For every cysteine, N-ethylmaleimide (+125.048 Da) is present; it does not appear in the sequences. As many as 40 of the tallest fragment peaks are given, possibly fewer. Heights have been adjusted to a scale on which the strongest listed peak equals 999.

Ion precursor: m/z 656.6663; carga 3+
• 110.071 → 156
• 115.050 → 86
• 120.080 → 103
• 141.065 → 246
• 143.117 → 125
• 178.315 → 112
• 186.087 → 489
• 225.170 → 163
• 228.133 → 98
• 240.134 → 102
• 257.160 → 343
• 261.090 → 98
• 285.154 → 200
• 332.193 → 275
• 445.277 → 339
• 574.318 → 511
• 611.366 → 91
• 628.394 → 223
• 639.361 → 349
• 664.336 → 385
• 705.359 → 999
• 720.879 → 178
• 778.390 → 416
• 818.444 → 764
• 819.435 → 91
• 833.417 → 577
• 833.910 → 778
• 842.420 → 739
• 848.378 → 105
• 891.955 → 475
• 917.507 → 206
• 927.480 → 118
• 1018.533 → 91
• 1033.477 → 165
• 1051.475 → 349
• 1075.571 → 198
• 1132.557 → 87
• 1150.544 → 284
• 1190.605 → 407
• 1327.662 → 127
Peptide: GGAVQDIHN(+0.98)GTVLMELGGAK [0.98]
Elemental formula: C83H138N24O29S
Measured neutral mass: 1966.977 Da
Order not fixed by the main ion series: Q5-D6, G10-T11, G17-K20
Marked peaks: imm. H 110.07; b2+ 115.05; b3+ 186.09; internal-VQ 228.13; y3-H2O+ 257.16; internal-ME 261.09; b4+ 285.15; y4+ 332.19; y5+ 445.28; y6+ 574.32; y13++ 664.34; y7+ 705.36; y14++ 720.88; b8+ 778.39; y8+ 818.44; y16-H2O++ 833.42; y16-NH3++ 833.91; y16++ 842.42; y17++ 891.96; y9+ 917.51; y18++ 927.48; b11-H2O+ 1033.48; b11+ 1051.48; y11+ 1075.57; b12+ 1150.54; y12+ 1190.61; y13+ 1327.66

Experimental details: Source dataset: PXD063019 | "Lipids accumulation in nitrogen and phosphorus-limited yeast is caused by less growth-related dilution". Species in the dataset: Yarrowia lipolytica and Rhodotorula toruloides. Recorded for this sample: strain: IFO0880; material: cells; method: label-free data-dependent acquisition, Orbitrap Fusion Lumos. The sample was digested using trypsin. Fragmented by HCD.